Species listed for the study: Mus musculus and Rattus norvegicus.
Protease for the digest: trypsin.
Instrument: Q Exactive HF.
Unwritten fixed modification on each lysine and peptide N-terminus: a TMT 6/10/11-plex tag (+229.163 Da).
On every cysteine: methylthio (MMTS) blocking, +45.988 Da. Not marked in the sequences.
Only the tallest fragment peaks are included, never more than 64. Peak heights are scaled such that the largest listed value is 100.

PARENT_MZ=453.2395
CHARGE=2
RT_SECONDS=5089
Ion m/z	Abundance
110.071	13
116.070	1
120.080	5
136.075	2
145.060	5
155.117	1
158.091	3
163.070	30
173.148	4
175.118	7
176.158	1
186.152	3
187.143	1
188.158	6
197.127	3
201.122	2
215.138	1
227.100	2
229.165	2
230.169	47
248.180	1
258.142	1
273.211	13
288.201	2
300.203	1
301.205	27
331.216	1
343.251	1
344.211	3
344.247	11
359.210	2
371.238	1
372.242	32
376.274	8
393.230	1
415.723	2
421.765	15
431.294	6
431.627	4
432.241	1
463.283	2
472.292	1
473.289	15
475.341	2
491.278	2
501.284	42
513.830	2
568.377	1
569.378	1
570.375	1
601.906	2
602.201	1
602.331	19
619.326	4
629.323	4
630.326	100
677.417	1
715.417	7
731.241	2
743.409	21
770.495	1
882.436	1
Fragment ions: y2 (163.070), b1 (301.205), b2 (372.242), b3 (501.284), b4 (630.326), b5 (743.409), y2-H2O (145.060), y3-H2O (258.142), a1 (273.211), a2 (344.247), a3 (473.289), a4 (602.331), a5 (715.417), internal LS (201.122), whole tag (230.169)
Candidates, best first: {"AAEELSG": "95%"}
Mods: only the fixed ones
Elemental formula: C35[13C]4H65N8[15N]O15
Matched intensity: 73%
Protein: H/ACA ribonucleoprotein complex subunit DKC1 (Dkc1, P40615)
Neutral mass: 904.464 Da